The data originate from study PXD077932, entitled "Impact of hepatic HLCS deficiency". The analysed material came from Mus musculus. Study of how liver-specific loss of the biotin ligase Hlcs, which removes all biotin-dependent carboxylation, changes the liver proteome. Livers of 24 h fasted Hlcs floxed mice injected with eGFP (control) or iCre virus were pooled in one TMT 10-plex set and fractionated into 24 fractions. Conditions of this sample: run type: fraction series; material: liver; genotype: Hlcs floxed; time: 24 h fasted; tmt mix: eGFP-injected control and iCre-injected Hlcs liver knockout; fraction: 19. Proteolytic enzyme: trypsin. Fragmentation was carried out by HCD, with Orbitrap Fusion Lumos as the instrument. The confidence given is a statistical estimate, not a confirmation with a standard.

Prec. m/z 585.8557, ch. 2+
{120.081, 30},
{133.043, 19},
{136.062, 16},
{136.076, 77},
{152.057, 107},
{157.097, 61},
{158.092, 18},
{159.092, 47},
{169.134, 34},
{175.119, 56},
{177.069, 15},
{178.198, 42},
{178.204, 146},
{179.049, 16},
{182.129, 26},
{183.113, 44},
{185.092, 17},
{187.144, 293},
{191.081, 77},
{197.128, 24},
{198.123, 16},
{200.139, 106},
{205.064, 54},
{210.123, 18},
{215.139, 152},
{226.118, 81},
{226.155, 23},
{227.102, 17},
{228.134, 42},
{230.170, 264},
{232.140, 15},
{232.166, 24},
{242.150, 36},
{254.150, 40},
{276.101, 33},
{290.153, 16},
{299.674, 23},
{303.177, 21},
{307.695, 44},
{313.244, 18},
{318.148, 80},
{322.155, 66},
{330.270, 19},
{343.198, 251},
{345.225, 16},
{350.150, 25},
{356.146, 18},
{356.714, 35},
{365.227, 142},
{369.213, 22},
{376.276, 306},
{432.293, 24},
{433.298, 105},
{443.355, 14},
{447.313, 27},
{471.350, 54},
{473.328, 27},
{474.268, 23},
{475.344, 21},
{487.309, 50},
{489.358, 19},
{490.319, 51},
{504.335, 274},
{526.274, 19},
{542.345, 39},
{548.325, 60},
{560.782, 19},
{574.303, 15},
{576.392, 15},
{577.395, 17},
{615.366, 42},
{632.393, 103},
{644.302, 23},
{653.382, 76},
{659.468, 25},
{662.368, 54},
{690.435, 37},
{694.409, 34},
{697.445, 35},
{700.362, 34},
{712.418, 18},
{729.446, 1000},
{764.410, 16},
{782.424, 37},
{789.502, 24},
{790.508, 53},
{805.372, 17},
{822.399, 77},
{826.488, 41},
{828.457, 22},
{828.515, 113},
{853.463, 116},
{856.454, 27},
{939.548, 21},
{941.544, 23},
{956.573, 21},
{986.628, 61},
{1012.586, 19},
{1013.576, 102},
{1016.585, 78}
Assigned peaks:
- y1, 175.119
- y2, 232.140
- y3, 345.225
- y4, 474.268
- y6, 700.362
- b2, 471.350
- b4, 697.445
- b5, 826.488
- y1-17, 158.092
- a1, 330.270
- a2, 443.355
- cleaved tag, 230.170
Matches:
1. K[+229.1629]LPEELGR (favoured, 70%)
2. something else (outside chance, 30%)